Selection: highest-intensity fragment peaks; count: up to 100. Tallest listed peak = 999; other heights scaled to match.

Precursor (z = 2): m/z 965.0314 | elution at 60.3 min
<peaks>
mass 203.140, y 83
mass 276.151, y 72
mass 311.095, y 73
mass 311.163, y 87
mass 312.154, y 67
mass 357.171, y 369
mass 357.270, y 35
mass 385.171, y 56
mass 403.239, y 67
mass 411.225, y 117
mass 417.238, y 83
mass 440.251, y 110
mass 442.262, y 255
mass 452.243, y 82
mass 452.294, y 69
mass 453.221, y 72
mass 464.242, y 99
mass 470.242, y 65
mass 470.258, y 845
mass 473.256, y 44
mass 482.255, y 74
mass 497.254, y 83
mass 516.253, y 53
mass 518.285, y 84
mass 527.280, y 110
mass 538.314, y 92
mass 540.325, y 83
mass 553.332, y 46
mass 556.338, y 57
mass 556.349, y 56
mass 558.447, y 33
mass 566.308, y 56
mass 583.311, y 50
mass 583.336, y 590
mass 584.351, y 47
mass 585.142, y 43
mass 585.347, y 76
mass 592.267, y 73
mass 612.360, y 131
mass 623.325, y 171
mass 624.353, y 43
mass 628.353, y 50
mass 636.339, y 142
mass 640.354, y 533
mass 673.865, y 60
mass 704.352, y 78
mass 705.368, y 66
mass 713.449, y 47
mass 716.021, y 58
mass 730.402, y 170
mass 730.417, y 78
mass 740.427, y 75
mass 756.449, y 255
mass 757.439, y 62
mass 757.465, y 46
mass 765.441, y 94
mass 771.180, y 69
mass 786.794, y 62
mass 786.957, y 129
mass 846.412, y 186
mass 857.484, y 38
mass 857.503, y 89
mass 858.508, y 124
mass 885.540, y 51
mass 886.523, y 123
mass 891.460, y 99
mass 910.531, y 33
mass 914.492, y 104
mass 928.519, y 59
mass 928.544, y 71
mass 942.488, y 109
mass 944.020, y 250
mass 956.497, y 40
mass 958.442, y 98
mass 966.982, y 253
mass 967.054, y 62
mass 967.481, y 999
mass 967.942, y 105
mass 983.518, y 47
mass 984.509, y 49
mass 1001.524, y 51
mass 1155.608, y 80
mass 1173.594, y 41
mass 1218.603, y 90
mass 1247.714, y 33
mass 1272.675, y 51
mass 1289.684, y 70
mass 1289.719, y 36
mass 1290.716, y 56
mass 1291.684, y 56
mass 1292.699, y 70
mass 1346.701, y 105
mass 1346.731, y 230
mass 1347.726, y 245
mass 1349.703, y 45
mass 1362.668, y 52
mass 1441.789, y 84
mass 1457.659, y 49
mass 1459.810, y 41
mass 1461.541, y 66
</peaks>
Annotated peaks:
- b4, 470.258
- b5, 583.336
- b6, 640.354
- b3, 357.171
- a4, 442.262
- y6, 756.449
- y12+i, 1347.726
- y12, 1346.731
- b6-NH3, 623.325
- y11-H2O^2, 636.339
- y14^2, 786.957
- y7, 857.503
- b13, 1441.789
- b4-H2O, 452.243
- b11-H2O, 1155.608
- y13^2, 730.417
- y2, 276.151
- y8, 928.544
- y12^2, 673.865
- b5-NH3, 566.308
- y11+i, 1290.716
- y11-NH3, 1272.675
- b9, 1001.524
- b9-NH3, 984.509
- b9-H2O, 983.518
- b11, 1173.594
- y13, 1459.810
- y11, 1289.719
- y8-H2O, 910.531
Ranking:
#1 DQLLLGPTYATPK[+43.0058]VLEK [45%]
#2 DQLLLGPTYATPKVLEK[+43.0058] [5%]

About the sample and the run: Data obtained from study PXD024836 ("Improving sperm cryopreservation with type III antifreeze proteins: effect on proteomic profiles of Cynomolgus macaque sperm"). Experimental condition: organism: Macaca fascicularis; material: sperm. The digesting enzyme was trypsin. MS instrument: timsTOF Pro.